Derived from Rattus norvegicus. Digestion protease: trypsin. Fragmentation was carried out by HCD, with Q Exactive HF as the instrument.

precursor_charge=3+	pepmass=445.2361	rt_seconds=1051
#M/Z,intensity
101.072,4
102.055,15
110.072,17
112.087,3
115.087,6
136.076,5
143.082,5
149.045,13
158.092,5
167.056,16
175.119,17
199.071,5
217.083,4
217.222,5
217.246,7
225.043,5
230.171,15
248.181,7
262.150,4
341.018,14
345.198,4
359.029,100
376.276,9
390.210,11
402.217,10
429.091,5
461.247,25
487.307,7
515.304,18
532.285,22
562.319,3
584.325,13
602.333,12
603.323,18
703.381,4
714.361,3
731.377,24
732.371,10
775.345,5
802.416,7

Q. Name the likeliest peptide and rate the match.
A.
* (+229.16)-DGLSEAAAQSR (0.99)

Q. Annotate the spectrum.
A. 175.119 y1, 262.150 y2, 390.210 y3, 461.247 y4, 532.285 y5, 603.323 y6, 732.371 y7, 345.198 b1, 402.217 b2, 515.304 b3, 602.333 b4, 731.377 b5, 802.416 b6, 158.092 y1-NH3, 714.361 y7-H2O, 584.325 b4-H2O, 487.307 a3, 703.381 a5, 115.087 int(AA-CO), 143.082 int(AA), 199.071 int(SE-H2O), 217.083 int(SE), 101.072 Imm-Q, 102.055 Imm-E, 112.087 Imm-R-NH3, 230.171 cleaved tag